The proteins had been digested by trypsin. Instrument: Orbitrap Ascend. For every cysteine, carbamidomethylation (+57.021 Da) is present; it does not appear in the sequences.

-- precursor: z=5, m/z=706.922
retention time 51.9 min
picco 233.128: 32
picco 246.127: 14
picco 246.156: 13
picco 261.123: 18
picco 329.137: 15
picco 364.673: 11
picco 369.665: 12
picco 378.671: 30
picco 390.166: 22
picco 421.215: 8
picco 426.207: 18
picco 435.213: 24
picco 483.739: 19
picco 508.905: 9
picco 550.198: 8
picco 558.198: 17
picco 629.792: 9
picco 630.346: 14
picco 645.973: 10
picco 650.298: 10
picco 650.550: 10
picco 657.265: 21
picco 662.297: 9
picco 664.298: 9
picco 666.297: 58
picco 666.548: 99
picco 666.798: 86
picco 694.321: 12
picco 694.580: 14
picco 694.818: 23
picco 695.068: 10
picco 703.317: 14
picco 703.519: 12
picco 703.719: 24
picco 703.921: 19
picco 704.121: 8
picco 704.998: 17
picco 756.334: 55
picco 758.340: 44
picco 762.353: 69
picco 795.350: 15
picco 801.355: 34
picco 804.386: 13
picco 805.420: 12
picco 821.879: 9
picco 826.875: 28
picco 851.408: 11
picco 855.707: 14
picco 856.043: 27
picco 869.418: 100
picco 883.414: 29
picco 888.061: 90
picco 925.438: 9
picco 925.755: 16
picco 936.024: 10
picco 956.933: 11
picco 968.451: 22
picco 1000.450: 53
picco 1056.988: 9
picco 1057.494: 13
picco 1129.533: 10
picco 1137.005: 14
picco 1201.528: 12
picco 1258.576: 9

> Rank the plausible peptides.
M(+15.99)TDGHVVLPYECISM(+15.99)IEPHREAYEEHEAR
Reliability: near certain
Alternative assignments: nothing close

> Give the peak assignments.
- b_8, 869.418
- y_21 3+, 888.061
- y_12 2+, 762.353
- b_7, 756.334
- y_16 2+, 1000.450
- y_18 3+, 758.340
- y_19 3+, 801.355
- int(PY-CO), 233.128
- b_7 2+, 378.671
- y_14 2+, 883.414
- y_13 2+, 826.875
- y_20 3+ isotope, 856.043
- prec-NH3 5+ isotope, 703.719
- b_8 2+, 435.213
- int(PYE), 390.166
- y_16-CH4SO 2+, 968.451
- b_6, 657.265
- b_9 2+, 483.739
- prec-NH3 5+ 2nd isotope, 703.921
- b_8-H2O 2+, 426.207
- int(PY), 261.123
- b_5, 558.198
- y_17 3+, 704.998
- y_22 3+, 925.755
- b_6 2+, 329.137
- prec-H2O 5+, 703.317
- y_18 2+, 1137.005
- y_20 3+, 855.707
- y_17 2+ isotope, 1057.494
- y_2, 246.156
- y_19 2+, 1201.528
- prec-NH3 5+, 703.519
- b_8-CH4SO, 805.420
- b_7-H2O 2+, 369.665
- b_8-H2O, 851.408
- y_15 2+, 956.933
- b_10, 1129.533
- b_11 2+, 629.792
- y_17 2+, 1056.988
- b_11, 1258.576
- prec-NH3 5+ 3rd isotope, 704.121
- int(PYEC), 550.198

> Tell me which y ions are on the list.
y2, y12, y13, y14, y15, y16, y17, y18, y19, y20, y21 and y22.

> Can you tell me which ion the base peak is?
For m/z 869.418, the assignment is b_8: the first 8 residues (MTDGHVVL), charge 1+.

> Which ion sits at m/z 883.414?
At m/z 883.414: y_14 2+, corresponding to the last 14 residues (IEPHREAYEEHEAR), charge 2+.

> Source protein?
Chromosome condensation protein dpy-27 (dpy-27, P48996), residues 1083 to 1111.